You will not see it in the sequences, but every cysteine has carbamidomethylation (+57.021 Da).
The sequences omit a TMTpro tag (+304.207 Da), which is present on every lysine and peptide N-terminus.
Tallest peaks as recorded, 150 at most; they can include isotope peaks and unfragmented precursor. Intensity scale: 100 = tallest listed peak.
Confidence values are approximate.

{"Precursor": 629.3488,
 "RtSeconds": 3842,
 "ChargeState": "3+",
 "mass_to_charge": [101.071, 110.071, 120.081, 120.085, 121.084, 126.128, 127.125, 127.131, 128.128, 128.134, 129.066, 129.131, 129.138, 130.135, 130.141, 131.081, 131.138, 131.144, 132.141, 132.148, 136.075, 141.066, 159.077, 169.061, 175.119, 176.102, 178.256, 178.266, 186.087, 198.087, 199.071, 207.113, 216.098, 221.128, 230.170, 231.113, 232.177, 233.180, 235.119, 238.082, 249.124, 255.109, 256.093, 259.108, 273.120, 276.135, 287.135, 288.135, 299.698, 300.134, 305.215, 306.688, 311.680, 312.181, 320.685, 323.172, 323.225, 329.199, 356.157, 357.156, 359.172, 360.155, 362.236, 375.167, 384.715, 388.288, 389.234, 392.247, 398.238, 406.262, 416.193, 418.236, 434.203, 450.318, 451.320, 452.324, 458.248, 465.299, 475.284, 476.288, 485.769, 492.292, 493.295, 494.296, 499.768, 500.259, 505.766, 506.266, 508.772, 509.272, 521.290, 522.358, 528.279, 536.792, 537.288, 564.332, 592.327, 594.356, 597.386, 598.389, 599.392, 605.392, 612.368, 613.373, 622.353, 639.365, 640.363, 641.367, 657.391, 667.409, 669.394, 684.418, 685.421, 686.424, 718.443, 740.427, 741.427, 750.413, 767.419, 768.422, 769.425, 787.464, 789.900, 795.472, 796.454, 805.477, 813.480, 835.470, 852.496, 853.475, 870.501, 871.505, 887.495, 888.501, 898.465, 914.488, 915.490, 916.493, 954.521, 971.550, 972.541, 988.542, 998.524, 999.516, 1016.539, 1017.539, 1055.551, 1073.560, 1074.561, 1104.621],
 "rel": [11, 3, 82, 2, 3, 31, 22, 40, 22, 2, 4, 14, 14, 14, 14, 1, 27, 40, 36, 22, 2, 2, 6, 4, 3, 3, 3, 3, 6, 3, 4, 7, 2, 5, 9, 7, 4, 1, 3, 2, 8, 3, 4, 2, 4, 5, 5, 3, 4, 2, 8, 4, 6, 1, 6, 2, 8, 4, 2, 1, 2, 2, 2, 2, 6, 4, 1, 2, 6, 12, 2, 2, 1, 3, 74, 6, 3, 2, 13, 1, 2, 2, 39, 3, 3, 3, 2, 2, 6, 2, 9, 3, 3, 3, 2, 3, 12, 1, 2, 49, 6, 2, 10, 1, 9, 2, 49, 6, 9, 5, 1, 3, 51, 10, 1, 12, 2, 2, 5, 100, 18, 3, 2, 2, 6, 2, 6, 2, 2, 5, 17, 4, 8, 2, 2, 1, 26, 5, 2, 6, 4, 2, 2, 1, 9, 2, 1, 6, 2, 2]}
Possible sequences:
1. TSFQFTGQSFK (prob. 0.99)
Modified residues: only the fixed ones
Molecular formula: C75[13C]14H134N16[15N]4O24
Calculated mass: 1885.0231 Da
Mass error: +0.8 ppm
Share of listed intensity explained: 82%
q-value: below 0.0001
Source protein: Titin (Ttn, A2ASS6)
Neutral mass: 1885.025 Da
Peak annotations:
  101.071 imm. Q
  120.081 imm. F
  121.084 imm. F+i
  126.128 reporter ion
  127.125 reporter ion
  127.131 reporter ion
  128.128 reporter ion
  128.134 reporter ion
  129.131 reporter ion
  129.138 reporter ion
  130.135 reporter ion
  130.141 reporter ion
  131.081 internal TG-CO
  131.138 reporter ion
  131.144 reporter ion
  132.141 reporter ion
  132.148 reporter ion
  141.066 internal TG-H2O
  159.077 internal TG
  186.087 internal GQ
  198.087 internal QS-H2O
  216.098 internal QS
  221.128 internal FT-CO
  231.113 internal FT-H2O
  249.124 internal FT
  255.109 internal GQS-H2O
  273.120 internal GQS
  276.135 internal FQ
  287.135 internal TGQ
  299.698 y2^2
  305.215 cleaved tag
  398.238 y4-H2O^2
  406.262 b1
  434.203 internal QFTG
  451.320 y1
  452.324 y1+i
  465.299 a2
  475.284 b2-H2O
  476.288 b2-H2O+i
  493.295 b2
  494.296 b2+i
  598.389 y2
  599.392 y2+i
  612.368 a3
  613.373 a3+i
  622.353 b3-H2O
  640.363 b3
  641.367 b3+i
  667.409 y3-H2O
  685.421 y3
  686.424 y3+i
  740.427 a4
  741.427 a4+i
  750.413 b4-H2O
  768.422 b4
  769.425 b4+i
  795.472 y4-H2O
  796.454 y4-NH3
  813.480 y4
  852.496 y5-H2O
  853.475 y5-NH3
  870.501 y5
  871.505 y5+i
  887.495 a5
  888.501 a5+i
  898.465 b5-NH3
  915.490 b5
  916.493 b5+i
  954.521 y6-NH3
  971.550 y6
  988.542 a6
  998.524 b6-H2O
  1016.539 b6
  1017.539 b6+i
  1055.551 b7-H2O
  1073.560 b7
  1074.561 b7+i

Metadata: The biological source of the sample is Mus musculus. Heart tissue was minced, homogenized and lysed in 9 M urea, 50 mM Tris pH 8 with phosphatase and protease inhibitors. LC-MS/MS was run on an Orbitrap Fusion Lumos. Conditions of this sample: material: heart. Protein cleavage by trypsin. Fragment spectra were generated by HCD and measured on Orbitrap Fusion Lumos.